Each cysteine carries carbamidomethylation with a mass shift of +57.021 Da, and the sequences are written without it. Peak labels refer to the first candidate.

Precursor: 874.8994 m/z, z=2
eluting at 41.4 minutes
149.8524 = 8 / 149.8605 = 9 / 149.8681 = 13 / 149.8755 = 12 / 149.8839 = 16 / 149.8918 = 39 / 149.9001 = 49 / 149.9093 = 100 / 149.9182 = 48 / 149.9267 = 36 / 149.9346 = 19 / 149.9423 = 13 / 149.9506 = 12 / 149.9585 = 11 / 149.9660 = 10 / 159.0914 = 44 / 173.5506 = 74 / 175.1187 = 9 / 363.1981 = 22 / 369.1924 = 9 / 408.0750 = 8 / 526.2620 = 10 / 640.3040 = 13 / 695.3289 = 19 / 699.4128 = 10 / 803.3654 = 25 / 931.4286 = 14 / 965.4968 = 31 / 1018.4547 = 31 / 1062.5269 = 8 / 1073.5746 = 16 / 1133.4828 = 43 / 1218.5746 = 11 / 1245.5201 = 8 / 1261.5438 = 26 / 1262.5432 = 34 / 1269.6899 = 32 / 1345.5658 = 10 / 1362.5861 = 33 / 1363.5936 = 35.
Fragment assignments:
imm W	159.0914
y9+	1133.4828
y11+ isotope	1363.5936
y10+ isotope	1262.5432
y11+	1362.5861
y8+	1018.4547
y10+	1261.5438
y6+	803.3654
y3+	363.1981
y7+	931.4286
y5+	640.3040
y4+	526.2620
y11-NH3+	1345.5658
b3-H2O+	369.1924
y1+	175.1187
Candidate: LSWTQDSQYNYSTR [secure]
Mods: none
Elemental formula: C76H109N21O27
Monoisotopic mass: 1747.7802 Da
Mass error: +2.3 ppm
Intensity explained: 37%
Cleavages seen: 10 of 13
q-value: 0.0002
Precursor neutral mass: 1747.784 Da
Order not shown by the fragments: L1-W3, S12-T13

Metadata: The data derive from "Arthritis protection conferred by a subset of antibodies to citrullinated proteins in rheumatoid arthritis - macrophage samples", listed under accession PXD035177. The biological source of the sample is Mus musculus. Sample details: material: macrophage protein extract; treatment: LPS stimulation overnight; dose: 500 ng/ml LPS; extract: immunoprecipitation with biotinylated monoclonal antibody. Cleaved with trypsin. Fragment spectra were generated by HCD and measured on Orbitrap Fusion Lumos.